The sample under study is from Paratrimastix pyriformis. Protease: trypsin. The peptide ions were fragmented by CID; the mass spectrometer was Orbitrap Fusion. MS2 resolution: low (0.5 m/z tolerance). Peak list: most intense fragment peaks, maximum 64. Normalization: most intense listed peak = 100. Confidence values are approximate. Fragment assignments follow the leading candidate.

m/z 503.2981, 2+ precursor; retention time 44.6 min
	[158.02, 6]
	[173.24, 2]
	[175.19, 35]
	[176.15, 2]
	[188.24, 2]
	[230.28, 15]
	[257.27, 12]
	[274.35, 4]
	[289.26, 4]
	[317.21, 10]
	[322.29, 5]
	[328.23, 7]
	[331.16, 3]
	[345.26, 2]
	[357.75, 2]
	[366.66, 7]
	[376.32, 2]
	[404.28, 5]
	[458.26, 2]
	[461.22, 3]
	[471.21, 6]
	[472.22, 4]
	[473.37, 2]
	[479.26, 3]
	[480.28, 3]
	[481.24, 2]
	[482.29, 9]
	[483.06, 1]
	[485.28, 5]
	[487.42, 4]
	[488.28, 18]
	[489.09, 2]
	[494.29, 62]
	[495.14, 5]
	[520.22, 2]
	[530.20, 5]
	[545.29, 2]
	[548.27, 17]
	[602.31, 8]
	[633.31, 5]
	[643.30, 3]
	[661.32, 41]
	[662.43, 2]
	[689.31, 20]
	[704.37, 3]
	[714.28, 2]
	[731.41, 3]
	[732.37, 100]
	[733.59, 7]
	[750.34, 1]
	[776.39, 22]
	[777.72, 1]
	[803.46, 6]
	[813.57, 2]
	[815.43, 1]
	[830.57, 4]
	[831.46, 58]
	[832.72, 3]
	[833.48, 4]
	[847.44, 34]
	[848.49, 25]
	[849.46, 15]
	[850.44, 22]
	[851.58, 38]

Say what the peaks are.
y1 +R (175.19) | y4 +LAV (458.26) | y5 +S (545.29) | y6 +G (602.31) | y7 +S (689.31) | b1 +(+229.16)-S (317.21) | b2 +S (404.28) | b3 +G (461.22) | b4 +S (548.27) | b5 +L (661.32) | b6 +A (732.37) | b7 +V (831.46) | y1-NH3 (158.02) | y3-NH3 (328.23) | b4-H2O (530.20) | b5-H2O (643.30) | b6-H2O (714.28) | a1 (289.26) | a5 (633.31) | a6 (704.37) | a7 (803.46) | p-H2O 2+ (494.29) | b5 isotope (662.43)

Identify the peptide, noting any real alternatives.
(+229.16)-SSGSLAVR
Reliability: firm, 99%

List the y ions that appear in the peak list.
y1, y4, y5, y6 and y7.